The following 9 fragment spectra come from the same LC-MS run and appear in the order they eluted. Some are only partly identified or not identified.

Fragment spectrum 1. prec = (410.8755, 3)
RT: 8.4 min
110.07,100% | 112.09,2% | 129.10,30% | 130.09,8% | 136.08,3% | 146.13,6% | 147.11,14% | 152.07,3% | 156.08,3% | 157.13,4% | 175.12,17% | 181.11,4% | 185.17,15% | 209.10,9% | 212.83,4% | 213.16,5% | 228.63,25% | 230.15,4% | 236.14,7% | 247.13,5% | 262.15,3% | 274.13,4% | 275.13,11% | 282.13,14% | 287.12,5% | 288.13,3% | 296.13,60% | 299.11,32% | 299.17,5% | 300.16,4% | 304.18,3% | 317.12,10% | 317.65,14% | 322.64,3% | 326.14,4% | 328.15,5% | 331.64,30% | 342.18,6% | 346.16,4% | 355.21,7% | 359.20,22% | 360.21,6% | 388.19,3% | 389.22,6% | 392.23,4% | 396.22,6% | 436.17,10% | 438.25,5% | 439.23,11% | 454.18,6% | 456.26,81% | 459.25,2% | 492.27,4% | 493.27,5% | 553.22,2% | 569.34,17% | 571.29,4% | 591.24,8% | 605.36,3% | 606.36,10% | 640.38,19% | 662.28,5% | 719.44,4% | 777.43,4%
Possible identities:
  H(ox)YHHALPPSR 65%
  HYH(ox)HALPPSR 5%
The doubt is over which residue is modified.
Identified fragments (best match):
ion	m/z
y1	175.12
y2	262.15
y3	359.20
y4	456.26
y4^2+	228.63
y5	569.34
y6	640.38
y7	777.43
y7^2+	389.22
b2	317.12
b3	454.18
b4	591.24
b4^2+	296.13
b5	662.28
b5^2+	331.64
b6^2+	388.19
y3-NH3	342.18
y4-H2O	438.25
y4-NH3	439.23
b2-H2O	299.11
b3-H2O	436.17
b4-H2O^2+	287.12
b5-H2O^2+	322.64
int HA-CO	181.11
int HA	209.10
int HH-CO	247.13
int HH	275.13
int HHA	346.16
immonium H	110.07
immonium R-NH3	112.09
immonium Y	136.08

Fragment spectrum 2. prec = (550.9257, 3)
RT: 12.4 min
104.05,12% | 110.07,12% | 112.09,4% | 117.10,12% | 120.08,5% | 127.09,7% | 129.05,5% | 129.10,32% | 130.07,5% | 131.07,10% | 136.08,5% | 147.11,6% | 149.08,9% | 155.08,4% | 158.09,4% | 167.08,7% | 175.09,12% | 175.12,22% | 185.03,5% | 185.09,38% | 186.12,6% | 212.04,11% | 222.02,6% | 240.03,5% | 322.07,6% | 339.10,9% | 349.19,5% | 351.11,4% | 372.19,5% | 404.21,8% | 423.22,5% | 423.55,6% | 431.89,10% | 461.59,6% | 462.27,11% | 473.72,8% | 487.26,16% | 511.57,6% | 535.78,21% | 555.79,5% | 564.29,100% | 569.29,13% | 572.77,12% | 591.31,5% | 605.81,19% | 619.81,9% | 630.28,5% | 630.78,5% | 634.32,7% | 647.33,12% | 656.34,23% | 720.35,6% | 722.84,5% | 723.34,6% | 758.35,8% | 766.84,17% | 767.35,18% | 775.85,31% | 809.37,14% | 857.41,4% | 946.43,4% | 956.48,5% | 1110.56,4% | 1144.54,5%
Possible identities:
  KYGLNM(ox)C(cam)RQC(cam)FR via the M+2 peak 50%
  QWQDSSTQPELSSR via the M+2 peak 5%
More than one sequence is compatible with the scan.
Identified fragments (best match):
ion	m/z
y1	175.12
b3	349.19
b4	462.27
b6	723.34
y1-NH3	158.09
immonium M	104.05
immonium R-NH3	112.09
immonium F	120.08
immonium Y	136.08

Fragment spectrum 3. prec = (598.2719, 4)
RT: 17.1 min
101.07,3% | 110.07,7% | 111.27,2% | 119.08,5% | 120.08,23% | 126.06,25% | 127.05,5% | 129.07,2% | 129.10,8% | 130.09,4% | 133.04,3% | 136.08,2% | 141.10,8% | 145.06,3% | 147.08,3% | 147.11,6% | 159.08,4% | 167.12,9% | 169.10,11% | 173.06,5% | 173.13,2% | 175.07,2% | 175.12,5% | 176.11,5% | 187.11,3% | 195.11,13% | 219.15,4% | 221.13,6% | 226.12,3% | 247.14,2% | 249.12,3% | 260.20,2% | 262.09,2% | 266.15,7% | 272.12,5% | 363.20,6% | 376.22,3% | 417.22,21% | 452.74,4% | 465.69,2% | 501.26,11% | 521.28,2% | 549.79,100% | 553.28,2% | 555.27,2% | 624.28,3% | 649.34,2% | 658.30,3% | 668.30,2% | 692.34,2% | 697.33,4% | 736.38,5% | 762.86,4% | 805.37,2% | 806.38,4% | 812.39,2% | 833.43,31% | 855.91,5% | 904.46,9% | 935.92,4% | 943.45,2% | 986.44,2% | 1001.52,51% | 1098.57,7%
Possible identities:
  GDVFTC(cam)SVMHEALHNH(ox)YTQK 65%
Identified fragments:
ion	m/z
y1	147.11
y3	376.22
y5	692.34
y6	806.38
y7	943.45
y11^2+	697.33
y12^2+	762.86
y13^2+	812.39
y14^2+	855.91
y15^2+	935.92
y15^3+	624.28
y16^2+	986.44
b2	173.06
b3	272.12
y1-H2O	129.10
y1-NH3	130.09
y9-H2O^2+	555.27
a2	145.06
immonium Q	101.07
immonium H	110.07
immonium F	120.08
immonium C(cam)	133.04
immonium Y	136.08

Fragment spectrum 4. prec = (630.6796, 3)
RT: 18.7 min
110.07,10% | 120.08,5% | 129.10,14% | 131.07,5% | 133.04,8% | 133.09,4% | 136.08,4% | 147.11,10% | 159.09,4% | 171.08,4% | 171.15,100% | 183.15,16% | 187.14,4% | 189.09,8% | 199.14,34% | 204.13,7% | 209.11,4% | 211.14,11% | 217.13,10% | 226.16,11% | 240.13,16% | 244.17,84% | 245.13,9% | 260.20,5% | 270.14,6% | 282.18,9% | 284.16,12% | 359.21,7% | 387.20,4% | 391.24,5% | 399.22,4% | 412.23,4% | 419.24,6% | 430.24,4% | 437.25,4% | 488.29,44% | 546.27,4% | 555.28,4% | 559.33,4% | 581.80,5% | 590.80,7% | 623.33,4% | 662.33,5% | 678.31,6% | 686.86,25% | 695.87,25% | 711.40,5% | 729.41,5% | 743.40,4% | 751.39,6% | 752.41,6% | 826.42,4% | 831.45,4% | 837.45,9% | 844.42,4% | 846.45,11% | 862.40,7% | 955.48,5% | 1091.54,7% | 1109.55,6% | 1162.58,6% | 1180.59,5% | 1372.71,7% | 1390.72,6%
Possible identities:
  QGAKINEIRQM(ox)SGAQIK via the M+2 peak 55%
Identified fragments:
ion	m/z
y1	147.11
y2	260.20
y12	1390.72
y12^2+	695.87
y13^2+	752.41
b12	1372.71
b12^2+	686.86
y1-H2O	129.10
y13-H2O^2+	743.40
b8-NH3	837.45

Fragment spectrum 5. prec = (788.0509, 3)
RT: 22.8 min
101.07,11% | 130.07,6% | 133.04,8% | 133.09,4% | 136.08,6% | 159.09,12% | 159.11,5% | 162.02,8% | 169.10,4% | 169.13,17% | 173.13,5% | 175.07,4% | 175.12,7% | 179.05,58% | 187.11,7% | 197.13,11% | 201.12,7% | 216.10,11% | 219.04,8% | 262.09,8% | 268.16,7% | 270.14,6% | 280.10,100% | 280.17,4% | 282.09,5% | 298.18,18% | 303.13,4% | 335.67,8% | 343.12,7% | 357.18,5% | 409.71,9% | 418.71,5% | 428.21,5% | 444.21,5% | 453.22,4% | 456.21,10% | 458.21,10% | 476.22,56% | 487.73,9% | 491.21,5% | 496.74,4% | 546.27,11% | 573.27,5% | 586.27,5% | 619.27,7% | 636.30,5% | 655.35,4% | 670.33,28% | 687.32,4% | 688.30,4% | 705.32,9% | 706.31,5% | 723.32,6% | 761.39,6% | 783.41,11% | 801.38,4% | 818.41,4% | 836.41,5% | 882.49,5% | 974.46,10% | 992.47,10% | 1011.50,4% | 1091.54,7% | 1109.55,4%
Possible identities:
  TSWTPPRYVLSMSEERHER via the M+1 peak 50%
Identified fragments:
ion	m/z
y1	175.12
y6^2+	428.21
b4	476.22
b5	573.27
b6	670.33
b14^2+	818.41
b4-H2O	458.21
immonium Y	136.08
immonium W	159.09

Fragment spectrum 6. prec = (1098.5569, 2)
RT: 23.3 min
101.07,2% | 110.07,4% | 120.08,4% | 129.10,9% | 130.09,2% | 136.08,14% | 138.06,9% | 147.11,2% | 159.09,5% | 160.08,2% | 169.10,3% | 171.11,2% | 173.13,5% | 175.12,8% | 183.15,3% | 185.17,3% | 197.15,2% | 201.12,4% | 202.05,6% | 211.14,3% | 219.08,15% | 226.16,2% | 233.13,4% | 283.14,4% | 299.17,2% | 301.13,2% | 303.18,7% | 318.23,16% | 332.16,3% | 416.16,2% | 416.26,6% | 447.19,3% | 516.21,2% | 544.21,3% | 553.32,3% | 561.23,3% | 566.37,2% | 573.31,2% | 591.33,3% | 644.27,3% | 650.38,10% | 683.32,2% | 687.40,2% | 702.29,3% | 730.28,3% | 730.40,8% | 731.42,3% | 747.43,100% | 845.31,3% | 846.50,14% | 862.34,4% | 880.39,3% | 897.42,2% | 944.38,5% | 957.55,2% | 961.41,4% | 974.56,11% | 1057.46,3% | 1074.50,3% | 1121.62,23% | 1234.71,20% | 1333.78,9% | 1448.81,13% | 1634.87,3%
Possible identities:
  AM(ox)IDNWDVLFQVPPHIQR via the M+1 peak 99%
Identified fragments:
ion	m/z
y1	175.12
y2	303.18
y3	416.26
y4	553.32
y5	650.38
y6	747.43
y7	846.50
y8	974.56
y9	1121.62
y10	1234.71
y11	1333.78
y12	1448.81
y13	1634.87
b2	219.08
b3	332.16
b4	447.19
b5	561.23
b7	862.34
b8	961.41
b9	1074.50
y6-NH3	730.40
b5-NH3	544.21
b6-CH4SO	683.32
b6-NH3	730.28
b7-NH3	845.31
b8-CH4SO	897.42
b8-NH3	944.38
b9-NH3	1057.46
int NW	301.13
int PPHIQ	573.31
immonium Q	101.07
immonium H	110.07
immonium F	120.08
immonium W	159.09

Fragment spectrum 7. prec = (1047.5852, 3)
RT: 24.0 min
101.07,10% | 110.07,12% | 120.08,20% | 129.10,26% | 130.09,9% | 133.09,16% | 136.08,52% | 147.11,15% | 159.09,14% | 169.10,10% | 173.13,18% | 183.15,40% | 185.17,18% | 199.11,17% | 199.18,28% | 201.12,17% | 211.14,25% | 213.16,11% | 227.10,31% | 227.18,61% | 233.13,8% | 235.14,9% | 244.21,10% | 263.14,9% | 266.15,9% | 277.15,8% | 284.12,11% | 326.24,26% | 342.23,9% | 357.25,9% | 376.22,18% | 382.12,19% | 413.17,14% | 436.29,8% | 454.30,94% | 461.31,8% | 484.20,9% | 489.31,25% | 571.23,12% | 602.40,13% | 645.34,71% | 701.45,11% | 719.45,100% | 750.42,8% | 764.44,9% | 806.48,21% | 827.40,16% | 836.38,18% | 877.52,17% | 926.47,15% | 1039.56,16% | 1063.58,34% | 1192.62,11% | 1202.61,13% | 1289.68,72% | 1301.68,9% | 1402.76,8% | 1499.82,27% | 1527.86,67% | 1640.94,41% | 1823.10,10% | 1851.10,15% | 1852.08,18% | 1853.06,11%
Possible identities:
  ILVYLVQEINRADIPLPEGEASPPAPPLK via the M+1 peak 99%
Identified fragments:
ion	m/z
y1	147.11
y3	357.25
y4	454.30
y7	719.45
y8	806.48
y9	877.52
y11	1063.58
y12	1192.62
y13	1289.68
y13^2+	645.34
y14	1402.76
y15	1499.82
y15^2+	750.42
b2	227.18
b3	326.24
b4	489.31
b5	602.40
b13	1527.86
b13^2+	764.44
b14	1640.94
y1-H2O	129.10
y1-NH3	130.09
y4-H2O	436.29
a2	199.18
a4	461.31
int PA	169.10
int IP-CO	183.15
int LV-CO	185.17
int PE-CO	199.11
int IP	211.14
int LV	213.16
int PE	227.10
int VY-CO	235.14
int VY	263.14
int PPA	266.15
int YL	277.15
int PEG	284.12
int LVY	376.22
int PEGE	413.17
immonium Q	101.07
immonium Y	136.08

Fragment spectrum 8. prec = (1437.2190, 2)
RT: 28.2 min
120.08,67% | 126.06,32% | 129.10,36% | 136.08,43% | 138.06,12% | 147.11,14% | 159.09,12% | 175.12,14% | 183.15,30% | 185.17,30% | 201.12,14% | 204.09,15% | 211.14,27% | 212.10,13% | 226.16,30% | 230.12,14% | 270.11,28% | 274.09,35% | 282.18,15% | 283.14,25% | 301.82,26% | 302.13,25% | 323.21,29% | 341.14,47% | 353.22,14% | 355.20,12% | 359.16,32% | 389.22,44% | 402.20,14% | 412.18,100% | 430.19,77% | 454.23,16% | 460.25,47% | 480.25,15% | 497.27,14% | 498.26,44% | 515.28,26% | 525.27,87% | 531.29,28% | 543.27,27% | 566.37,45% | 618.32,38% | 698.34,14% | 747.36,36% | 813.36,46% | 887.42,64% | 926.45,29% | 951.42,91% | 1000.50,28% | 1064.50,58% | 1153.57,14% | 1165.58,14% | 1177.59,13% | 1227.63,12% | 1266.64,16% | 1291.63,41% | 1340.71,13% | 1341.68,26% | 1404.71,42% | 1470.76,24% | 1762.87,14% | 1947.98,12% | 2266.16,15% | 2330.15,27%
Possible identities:
  AGTEALPDGLSVEDILNLLGM(ox)ESAANQK via the M+1 peak 99%
Identified fragments:
ion	m/z
y1	147.11
y3	389.22
y4	460.25
y5	531.29
y6	618.32
y7	747.36
y9	951.42
y10	1064.50
y11	1177.59
y12	1291.63
y13	1404.71
y18	1947.98
y22	2330.15
y22^2+	1165.58
b3	230.12
b4	359.16
b5	430.19
b6	543.27
y1-H2O	129.10
y9-CH4SO	887.42
y10-CH4SO	1000.50
y12-CH4SO	1227.63
y13-CH4SO	1340.71
y22-CH4SO	2266.16
b3-H2O	212.10
b4-H2O	341.14
b5-H2O	412.18
b6-H2O	525.27
a5	402.20
a6	515.28
int LP-CO	183.15
int LS	201.12
int LP	211.14
int PDG	270.11
int ALP	282.18
int TEA	302.13

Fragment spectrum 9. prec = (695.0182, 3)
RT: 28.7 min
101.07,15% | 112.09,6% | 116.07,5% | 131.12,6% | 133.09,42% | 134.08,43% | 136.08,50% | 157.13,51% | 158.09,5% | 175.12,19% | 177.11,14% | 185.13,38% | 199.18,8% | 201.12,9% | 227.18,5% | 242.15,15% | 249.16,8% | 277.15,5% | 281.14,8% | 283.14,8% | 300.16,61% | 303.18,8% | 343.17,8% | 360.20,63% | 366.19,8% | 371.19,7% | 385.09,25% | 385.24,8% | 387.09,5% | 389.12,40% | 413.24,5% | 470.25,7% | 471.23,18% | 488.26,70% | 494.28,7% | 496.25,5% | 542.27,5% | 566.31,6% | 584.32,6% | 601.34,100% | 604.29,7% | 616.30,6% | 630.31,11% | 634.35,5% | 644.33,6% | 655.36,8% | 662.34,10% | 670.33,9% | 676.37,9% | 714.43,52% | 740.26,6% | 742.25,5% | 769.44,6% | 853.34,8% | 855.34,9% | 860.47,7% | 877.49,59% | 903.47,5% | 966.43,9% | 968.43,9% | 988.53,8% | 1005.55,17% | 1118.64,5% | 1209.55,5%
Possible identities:
  LADLASDLLLQYLLQGGAR with an iron(III) ion in place of three protons (+52.911 Da); the site is not settled 90%
Identified fragments:
ion	m/z
y1	175.12
y3	303.18
y4	360.20
y5	488.26
y6	601.34
y7	714.43
y8	877.49
y9	1005.55
y10	1118.64
b2	185.13
b3	300.16
b4	413.24
y1-NH3	158.09
y4-NH3	343.17
y5-NH3	471.23
y6-NH3	584.32
y8-NH3	860.47
y9-NH3	988.53
a2	157.13
a4	385.24
int LL-CO	199.18
int LL	227.18
int LQ	242.15
int YL-CO	249.16
int YL	277.15
int ADLA	371.19
immonium Q	101.07
immonium R-NH3	112.09
immonium Y	136.08

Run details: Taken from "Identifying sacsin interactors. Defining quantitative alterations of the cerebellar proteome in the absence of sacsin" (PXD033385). Species listed for the study: Homo sapiens and Mus musculus. Experimental condition: strain: SH-SY5Y; material: SH-SY5Y cells differentiated into neurons; genotype: SACS knockout; treatment: anti-sacsin immunoprecipitation; extract: sacsin immunoprecipitation eluate; method: Q Exactive HF. The protease here was trypsin. The fragments were produced by HCD.